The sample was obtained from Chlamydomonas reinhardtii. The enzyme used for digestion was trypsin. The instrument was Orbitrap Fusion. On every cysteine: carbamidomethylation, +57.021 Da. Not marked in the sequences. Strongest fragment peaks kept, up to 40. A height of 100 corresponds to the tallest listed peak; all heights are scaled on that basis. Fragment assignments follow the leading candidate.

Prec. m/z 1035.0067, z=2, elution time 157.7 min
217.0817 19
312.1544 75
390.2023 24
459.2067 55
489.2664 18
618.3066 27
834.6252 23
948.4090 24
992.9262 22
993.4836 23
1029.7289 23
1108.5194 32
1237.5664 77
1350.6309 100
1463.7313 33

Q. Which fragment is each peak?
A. [(217.0817, "b2"), (312.1544, "b3-H2O"), (390.2023, "internal-IEF"), (459.2067, "b4"), (489.2664, "y4"), (618.3066, "y5"), (993.4836, "y8"), (1108.5194, "y9"), (1237.5664, "y10"), (1350.6309, "y11"), (1463.7313, "y12")]

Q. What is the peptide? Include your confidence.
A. DTIEFLLEDFDIENEVK (prob. 90%)

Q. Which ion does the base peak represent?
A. The peak at m/z 1350.6309 belongs to y11, i.e. the last 11 residues (LEDFDIENEVK), charge 1+.

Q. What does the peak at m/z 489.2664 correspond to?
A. Identity of m/z 489.2664: y4 - the last 4 residues (NEVK), charge 1+.

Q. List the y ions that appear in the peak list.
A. y4, y5, y8, y9, y10, y11 and y12.